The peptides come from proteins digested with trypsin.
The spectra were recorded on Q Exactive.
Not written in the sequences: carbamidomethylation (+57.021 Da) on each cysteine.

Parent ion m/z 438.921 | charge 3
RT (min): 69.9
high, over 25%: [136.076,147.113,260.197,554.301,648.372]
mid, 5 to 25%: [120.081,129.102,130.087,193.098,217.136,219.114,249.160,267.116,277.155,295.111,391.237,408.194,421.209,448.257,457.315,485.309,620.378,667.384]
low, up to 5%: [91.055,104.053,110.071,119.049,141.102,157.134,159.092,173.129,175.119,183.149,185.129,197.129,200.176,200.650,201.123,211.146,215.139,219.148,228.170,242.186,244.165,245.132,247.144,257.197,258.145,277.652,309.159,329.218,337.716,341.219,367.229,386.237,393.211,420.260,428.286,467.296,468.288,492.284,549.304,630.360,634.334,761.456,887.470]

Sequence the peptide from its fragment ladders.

The precursor m/z of 438.921 at charge 3+ translates to a neutral mass of 1313.741 Da.

y fragments, read from the C-terminus, starting with one water and one proton (19.018):
y1 147.113: +128.095 = K
y2 260.197: +113.084 = L/I
y3 391.237: +131.040 = M
y4 554.301: +163.064 = Y
y5 667.384: +113.083 = L/I
y7 887.470: +220.086 = a gap that fits G + Y (order open)
Difference between MH+ and the last y ion: 427.28 = a gap of unknown composition

b ions: N-terminus first, starting mass one proton (1.007):
b2 228.170: +227.163 = a gap that fits K + V (order open)
b3 329.218: +101.048 = T
b4 428.286: +99.068 = V
b5 485.309: +57.023 = G
b6 648.372: +163.063 = Y
b7 761.456: +113.084 = L/I

That gives [227.163 Da]TVGYLYMLK; these steps do not settle the rest. Mass does not tell L from I, so L stands for either.

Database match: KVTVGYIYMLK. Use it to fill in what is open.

Gap 227.163 -> KV (227.163)
Whole peptide: calculated 1313.742 Da, measured 1313.741.

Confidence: 0.99
Fragment ions: 104.053 is imm. M; 129.102 is y1-H2O; 130.087 is y1-NH3; 136.076 is imm. Y; 147.113 is y1; 173.129 is int(VT-CO); 200.176 is a2; 201.123 is int(VT); 211.146 is b2-NH3; 217.136 is int(ML-CO); 228.170 is b2; 242.186 is y2-H2O; 245.132 is int(ML); 249.160 is int(YI-CO); 258.145 is int(TVG); 260.197 is y2; 267.116 is int(YM-CO); 277.155 is int(YI); 277.652 is y4++; 295.111 is int(YM); 329.218 is b3; 391.237 is y3; 408.194 is int(IYM); 421.209 is int(TVGY); 428.286 is b4; 457.315 is a5; 467.296 is b5-H2O; 485.309 is b5; 554.301 is y4; 620.378 is a6; 630.360 is b6-H2O; 648.372 is b6; 667.384 is y5; 761.456 is b7; 887.470 is y7